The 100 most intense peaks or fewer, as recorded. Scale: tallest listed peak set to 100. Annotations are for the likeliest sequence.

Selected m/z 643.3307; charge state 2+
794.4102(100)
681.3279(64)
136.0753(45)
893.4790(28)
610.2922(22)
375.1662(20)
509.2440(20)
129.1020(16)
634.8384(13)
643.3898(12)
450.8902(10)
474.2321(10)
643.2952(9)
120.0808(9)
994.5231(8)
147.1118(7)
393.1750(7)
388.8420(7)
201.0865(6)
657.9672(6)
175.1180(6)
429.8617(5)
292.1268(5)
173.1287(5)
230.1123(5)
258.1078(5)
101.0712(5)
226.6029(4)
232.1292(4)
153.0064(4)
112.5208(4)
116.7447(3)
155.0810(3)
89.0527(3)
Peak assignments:
mz,ion
175.1180,y1
509.2440,y5
610.2922,y6
681.3279,y7
794.4102,y8
893.4790,y9
994.5231,y10
292.1268,b3
393.1750,b4
375.1662,b4-H2O
474.2321,b5-H2O
101.0712,a2
230.1123,int. ATG
136.0753,imm Y
Hits:
1) AGYTVIATGGYGR, very high
Modified residues: none
Chemical formula: C57H88N16O18
Explained intensity: 72%

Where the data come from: Sample source (organism): Paramecium tetraurelia. Proximity-labelled proteins separated in gel; plugs destained, reduced (DTT), alkylated (IAA), trypsin digested, ZipTip desalted; nano-LC C18 98-min gradient on Q Exactive Plus, positive mode, Top20 HCD DDA. The digest was prepared with trypsin.